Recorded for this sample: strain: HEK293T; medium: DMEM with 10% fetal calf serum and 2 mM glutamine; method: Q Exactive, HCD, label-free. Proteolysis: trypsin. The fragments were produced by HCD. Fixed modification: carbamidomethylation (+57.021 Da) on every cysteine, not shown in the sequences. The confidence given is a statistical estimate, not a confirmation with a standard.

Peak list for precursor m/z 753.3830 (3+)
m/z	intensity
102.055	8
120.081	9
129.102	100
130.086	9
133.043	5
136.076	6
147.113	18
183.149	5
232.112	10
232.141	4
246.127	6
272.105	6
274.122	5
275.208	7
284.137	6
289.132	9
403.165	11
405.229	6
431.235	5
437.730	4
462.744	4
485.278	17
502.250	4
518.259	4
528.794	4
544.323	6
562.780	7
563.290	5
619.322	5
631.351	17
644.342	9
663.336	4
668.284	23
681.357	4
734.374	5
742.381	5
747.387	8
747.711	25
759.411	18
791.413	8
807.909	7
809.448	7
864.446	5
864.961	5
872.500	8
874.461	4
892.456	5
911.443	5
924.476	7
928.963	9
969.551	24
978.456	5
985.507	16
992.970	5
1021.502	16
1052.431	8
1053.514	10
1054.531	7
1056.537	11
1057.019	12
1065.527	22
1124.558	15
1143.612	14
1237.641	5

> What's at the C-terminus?
Lysine (K).

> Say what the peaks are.
y1 +K at 147.11 | y2 +K at 275.21 | y5 +ENY at 681.36 | y6 +K at 809.45 | y6++ at 405.23 | y7 +D at 924.48 | y7++ at 462.74 | y8 +E at 1053.51 | y9 +A at 1124.56 | y9++ at 562.78 | y10 +L at 1237.64 | y10++ at 619.32 | y12++ +TE at 734.37 | y13++ +F at 807.91 | y14++ +L at 864.45 | y15++ +E at 928.96 | y16++ +L at 985.51 | y17++ +C at 1065.53 | b2 +KC at 289.13 | b5 +LEL at 644.34 | b6 +F at 791.41 | b7 +T at 892.46 | b8 +E at 1021.50 | y1-H2O at 129.10 | y1-NH3 at 130.09 | y5-H2O at 663.34 | y8-H2O++ at 518.26 | y17-NH3++ at 1057.02 | b2-NH3 at 272.11 | b7-H2O++ at 437.73 | b8-H2O++ at 502.25 | parent-H2O+++ at 747.39 | parent-NH3+++ at 747.71 | int CL-CO at 246.13 | int CL at 274.12 | int CLE at 403.17 | immonium E at 102.06 | immonium F at 120.08 | immonium C(cam) at 133.04 | immonium Y at 136.08

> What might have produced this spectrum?
KCLELFTELAEDKENYKK (confident, 99%)

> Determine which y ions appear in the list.
y1, y2, y5, y6, y7, y8, y9, y10, y12, y13, y14, y15, y16 and y17.